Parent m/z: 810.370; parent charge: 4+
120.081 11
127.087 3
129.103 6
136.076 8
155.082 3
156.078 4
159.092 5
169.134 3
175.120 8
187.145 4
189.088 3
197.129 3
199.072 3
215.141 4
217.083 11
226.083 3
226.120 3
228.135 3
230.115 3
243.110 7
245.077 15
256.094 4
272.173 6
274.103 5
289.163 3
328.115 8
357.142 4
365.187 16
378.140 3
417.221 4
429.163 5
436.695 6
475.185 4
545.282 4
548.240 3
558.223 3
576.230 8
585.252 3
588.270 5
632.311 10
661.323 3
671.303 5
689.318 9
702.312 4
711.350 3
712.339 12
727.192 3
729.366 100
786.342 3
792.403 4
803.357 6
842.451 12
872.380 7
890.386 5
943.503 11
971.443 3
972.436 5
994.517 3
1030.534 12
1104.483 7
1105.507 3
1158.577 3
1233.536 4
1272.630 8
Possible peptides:
1. TPDDFLNSVDEMDTGDTINQSTLPSQQNR [secure, 98%]
Calculated mass: 3237.4368 Da; Cleavages seen: 18 of 28; Protein match: Transcriptional coactivator YAP1 (YAP1, P46937); Location: 412-440; Taxon: Homo sapiens; Order not fixed by the main ion series: T1-D4, V9-D10, M12-I18
Assignments:
ion	m/z
y1	175.120
y2	289.163
y3	417.221
y4	545.282
y5	632.311
y6	729.366
y6++	365.187
y7	842.451
y8	943.503
y9	1030.534
y10	1158.577
y11	1272.630
b4	429.163
b5	576.230
b6	689.318
b7	803.357
b8	890.386
b10	1104.483
b11	1233.536
y6-H2O	711.350
y6-NH3	712.339
y14-H2O++	792.403
b5-H2O	558.223
b6-H2O	671.303
b7-NH3	786.342
b8-H2O	872.380
b9-H2O	971.443
b9-NH3	972.436
a5	548.240
a6	661.323
int. TI-CO	187.145
int. ST	189.088
int. TI-H2O	197.129
int. DT-H2O	199.072
int. TI	215.141
int. DT	217.083
int. LN	228.135
int. NQ	243.110
int. DE	245.077
int. DTG-H2O	256.094
int. DTG	274.103
int. PDD	328.115
int. PDDF	475.185
int. PDDFL	588.270
int. PDDFLN	702.312
immonium F	120.081

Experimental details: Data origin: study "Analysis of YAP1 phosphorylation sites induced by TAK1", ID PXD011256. The specimen is from Homo sapiens. Sample details: strain: HEK293T; material: cells; genotype: Flag-YAP with HA-TAK1 kinase-dead overexpression; extract: anti-Flag immunoprecipitate (YAP). The proteins were cleaved with trypsin. MS/MS on LTQ Orbitrap Elite, fragmentation by HCD.